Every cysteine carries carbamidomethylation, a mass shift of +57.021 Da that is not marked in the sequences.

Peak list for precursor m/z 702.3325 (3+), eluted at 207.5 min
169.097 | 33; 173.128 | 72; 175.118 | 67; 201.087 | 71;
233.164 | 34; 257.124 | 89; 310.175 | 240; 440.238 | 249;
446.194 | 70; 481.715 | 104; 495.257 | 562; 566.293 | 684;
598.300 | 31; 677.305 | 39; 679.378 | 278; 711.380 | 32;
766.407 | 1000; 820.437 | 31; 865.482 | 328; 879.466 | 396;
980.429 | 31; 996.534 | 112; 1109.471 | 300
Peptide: IFCQQMTAEMVSIAGQYK
Posterior probability: 0.99
Could also be: none close
Monoisotopic mass: 2103.9792 Da; Mass error: -1.7 ppm; Explained intensity: 75%; Bond coverage: 9 of 17; Protein match: Probable septum site-determining protein MinC (minC, Q88M41); Position in protein: 204-221; Organism: Pseudomonas putida
Peak identities:
201.087 int. AE
233.164 a2
257.124 int. QQ
310.175 y2
495.257 y4
566.293 y5
677.305 b5
679.378 y6
766.407 y7
865.482 y8
980.429 b8
1109.471 b9

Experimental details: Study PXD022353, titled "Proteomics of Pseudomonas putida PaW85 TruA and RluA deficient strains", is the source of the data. The analysed material came from Pseudomonas putida KT2440. The sample: strain: PaW85 (KT2440 isogenic); material: whole cells; genotype: truA deletion; medium: M9 glucose + casamino acids; time: mid-log phase. Proteins were cut into peptides with trypsin. The instrument in this experiment was LTQ Orbitrap XL.